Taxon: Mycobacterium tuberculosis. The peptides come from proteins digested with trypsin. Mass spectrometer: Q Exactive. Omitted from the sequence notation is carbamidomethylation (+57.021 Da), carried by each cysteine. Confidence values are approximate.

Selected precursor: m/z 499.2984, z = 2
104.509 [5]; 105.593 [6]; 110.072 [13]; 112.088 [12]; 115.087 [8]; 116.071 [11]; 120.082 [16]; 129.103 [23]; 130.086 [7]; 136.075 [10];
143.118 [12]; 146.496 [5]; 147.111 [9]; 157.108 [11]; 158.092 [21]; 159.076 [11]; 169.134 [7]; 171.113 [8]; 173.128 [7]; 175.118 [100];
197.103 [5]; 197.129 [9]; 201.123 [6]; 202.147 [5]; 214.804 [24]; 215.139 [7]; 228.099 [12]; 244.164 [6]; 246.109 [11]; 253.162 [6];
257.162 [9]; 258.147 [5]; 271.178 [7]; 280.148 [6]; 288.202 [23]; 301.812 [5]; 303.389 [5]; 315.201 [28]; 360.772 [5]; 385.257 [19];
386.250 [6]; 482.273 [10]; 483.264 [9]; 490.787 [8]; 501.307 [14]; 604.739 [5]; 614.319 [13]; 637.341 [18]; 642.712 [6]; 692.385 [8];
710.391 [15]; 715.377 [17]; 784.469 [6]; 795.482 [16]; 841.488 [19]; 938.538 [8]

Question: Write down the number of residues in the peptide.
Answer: Peptide length = 9 residues.

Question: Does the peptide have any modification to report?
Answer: No.

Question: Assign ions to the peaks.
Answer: 112.09 -> imm(R-NH3) | 157.11 -> y1-H2O | 158.09 -> y1-NH3 | 175.12 -> y1 | 197.10 -> b2-NH3 | 271.18 -> y2-NH3 | 288.20 -> y2 | 490.79 -> p-NH3 2+ | 692.39 -> b7-H2O | 710.39 -> b7 | 784.47 -> y7 | 841.49 -> y8

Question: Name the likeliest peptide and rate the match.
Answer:
1. RGPQALSLR (almost certain)

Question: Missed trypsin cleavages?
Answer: 1; cleavage was missed after R1.

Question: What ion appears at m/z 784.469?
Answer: The peak at m/z 784.469 is the ion y7, which here means the last 7 residues (PQALSLR), charge 1+.

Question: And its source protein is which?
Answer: Cold shock protein B cspB (cspD, A0A045HUX4), residues 55 to 63 (shared; other genes: 2).